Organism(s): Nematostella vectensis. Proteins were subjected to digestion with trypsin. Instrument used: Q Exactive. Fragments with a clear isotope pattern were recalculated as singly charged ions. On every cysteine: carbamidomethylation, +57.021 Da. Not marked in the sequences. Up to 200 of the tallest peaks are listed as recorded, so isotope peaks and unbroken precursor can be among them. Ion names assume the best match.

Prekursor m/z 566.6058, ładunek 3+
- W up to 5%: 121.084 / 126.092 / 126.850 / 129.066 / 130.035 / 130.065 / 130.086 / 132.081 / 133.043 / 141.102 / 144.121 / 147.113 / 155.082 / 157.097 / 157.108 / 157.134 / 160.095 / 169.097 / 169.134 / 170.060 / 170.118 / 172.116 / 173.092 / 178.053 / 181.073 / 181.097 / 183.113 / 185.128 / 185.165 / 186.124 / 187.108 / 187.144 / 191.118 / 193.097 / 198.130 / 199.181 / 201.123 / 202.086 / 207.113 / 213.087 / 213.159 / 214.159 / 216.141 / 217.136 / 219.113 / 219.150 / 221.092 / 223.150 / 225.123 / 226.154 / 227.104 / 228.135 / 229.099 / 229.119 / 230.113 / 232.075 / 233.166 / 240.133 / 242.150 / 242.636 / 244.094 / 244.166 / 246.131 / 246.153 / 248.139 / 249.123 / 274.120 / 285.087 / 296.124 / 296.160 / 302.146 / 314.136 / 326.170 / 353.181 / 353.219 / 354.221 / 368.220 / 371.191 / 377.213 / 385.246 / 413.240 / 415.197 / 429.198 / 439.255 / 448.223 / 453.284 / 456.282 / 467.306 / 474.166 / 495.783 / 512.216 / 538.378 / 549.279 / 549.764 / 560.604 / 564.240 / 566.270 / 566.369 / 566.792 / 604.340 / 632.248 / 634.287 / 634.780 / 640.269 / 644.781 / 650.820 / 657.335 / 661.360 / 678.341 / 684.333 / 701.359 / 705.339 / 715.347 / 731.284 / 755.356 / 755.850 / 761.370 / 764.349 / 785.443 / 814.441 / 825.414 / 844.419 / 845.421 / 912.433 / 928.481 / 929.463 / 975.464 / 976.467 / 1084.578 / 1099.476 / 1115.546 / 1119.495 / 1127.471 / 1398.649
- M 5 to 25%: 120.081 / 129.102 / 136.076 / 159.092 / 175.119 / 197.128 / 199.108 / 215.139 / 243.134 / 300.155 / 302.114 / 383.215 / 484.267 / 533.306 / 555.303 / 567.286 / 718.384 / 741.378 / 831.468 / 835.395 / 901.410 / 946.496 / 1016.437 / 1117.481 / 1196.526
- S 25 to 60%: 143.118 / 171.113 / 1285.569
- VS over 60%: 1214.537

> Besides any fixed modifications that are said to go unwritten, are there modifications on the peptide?
No reportable modification.

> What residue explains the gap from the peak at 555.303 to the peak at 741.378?
The interval measures 186.075 and matches tryptophan (W), residue mass 186.079.

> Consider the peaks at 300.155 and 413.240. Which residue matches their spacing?
The separation is 113.085, consistent with leucine or isoleucine (L/I) at residue mass 113.084.

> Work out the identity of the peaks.
175.119: y1, 246.153: y2, 383.215: y3, 484.267: y4, 242.636: y4 2+, 555.303: y5, 741.378: y6, 371.191: y6 2+, 901.410: y7, 1016.437: y8, 1117.481: y9, 1285.569: y11, 1398.649: y12, 764.349: y13 2+, 171.113: b2, 300.155: b3, 413.240: b4, 1214.537: b11, 157.108: y1-H2O, 1099.476: y9-H2O, 634.287: y11-H2O 2+, 634.780: y11-NH3 2+, 755.356: y13-H2O 2+, 1196.526: b11-H2O, 143.118: a2, 385.246: a4, 560.604: p-H2O 3+, 141.102: int AP-CO, 155.082: int AT-H2O, 157.134: int LA-CO, 169.097: int AP, 173.092: int AT, 181.097: int PT-H2O, 185.128: int LA, 199.108: int PT, 215.139: int LE-CO, 225.123: int LE-H2O, 243.134: int LE, 296.124: int PTD-H2O, 314.136: int PTD, 474.166: int PTDC, 731.284: int PTDCWA, 133.043: imm. C(cam), 159.092: imm. W, 144.121: a2 isotope, 160.095: imm. W isotope, 172.116: b2 isotope, 216.141: int LE-CO isotope

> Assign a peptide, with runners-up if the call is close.
GLELAPTDCWATHAR (almost certain)

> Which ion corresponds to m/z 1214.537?
The peak at m/z 1214.537 is assigned to b11, which represents the first 11 residues (GLELAPTDCWA), charge 1+.

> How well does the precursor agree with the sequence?
Using the theoretical m/z of 566.6070, one obtains an error of -2.1 ppm.

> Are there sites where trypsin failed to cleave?
Missed cleavages: none.

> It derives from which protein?
Tetratricopeptide repeat protein 38 (NEMVEDRAFT_v1g157950, A7RFK6), residues 202 to 216.